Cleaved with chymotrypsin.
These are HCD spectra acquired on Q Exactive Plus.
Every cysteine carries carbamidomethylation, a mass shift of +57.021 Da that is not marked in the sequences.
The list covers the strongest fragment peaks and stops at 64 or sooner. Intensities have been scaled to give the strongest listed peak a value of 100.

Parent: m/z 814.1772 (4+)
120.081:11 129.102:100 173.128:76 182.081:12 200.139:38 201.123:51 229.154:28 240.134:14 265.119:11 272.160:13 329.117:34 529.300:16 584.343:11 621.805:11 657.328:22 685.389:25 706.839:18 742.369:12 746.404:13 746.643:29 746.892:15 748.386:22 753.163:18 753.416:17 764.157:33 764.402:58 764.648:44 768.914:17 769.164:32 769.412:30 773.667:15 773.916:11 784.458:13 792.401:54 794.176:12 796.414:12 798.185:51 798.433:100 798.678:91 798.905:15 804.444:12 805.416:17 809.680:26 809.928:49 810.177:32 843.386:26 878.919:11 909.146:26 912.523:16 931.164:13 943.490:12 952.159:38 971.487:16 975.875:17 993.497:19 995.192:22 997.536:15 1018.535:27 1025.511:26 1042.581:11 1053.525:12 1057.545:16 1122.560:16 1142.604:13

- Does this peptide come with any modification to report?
  Yes. Reportable: oxidation on M30.

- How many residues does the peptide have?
  Its length is 31 residues.

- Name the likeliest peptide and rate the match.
  SIAKEGVVGAVEKTKQGVTEAAEKTKEGVM(+15.99)Y
ID confidence: 0.99

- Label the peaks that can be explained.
  a2 at 173.128, y1 at 182.081, b2 at 201.123, y2-CH4SO at 265.119, b3 at 272.160, y2 at 329.117, b5 at 529.300, y11++ at 621.805, b7 at 685.389, y20+++ at 748.386, y29++++ at 764.157, y29++++ iso1 at 764.402, y29++++ iso2 at 764.648, b8 at 784.458, parent-CH4SO++++ at 798.185, parent-CH4SO++++ iso1 at 798.433, parent-CH4SO++++ iso2 at 798.678, b24+++ at 804.444, parent-H2O++++ at 809.680, parent-NH3++++ at 809.928, parent-NH3++++ iso1 at 810.177, y7 at 843.386, y16++ at 878.919, y26+++ at 909.146, b10 at 912.523, y27+++ at 952.159, y8 at 971.487, b29+++ at 975.875, y18++ at 993.497, b20-H2O++ at 997.536, y29+++ at 1018.535, y19++ at 1057.545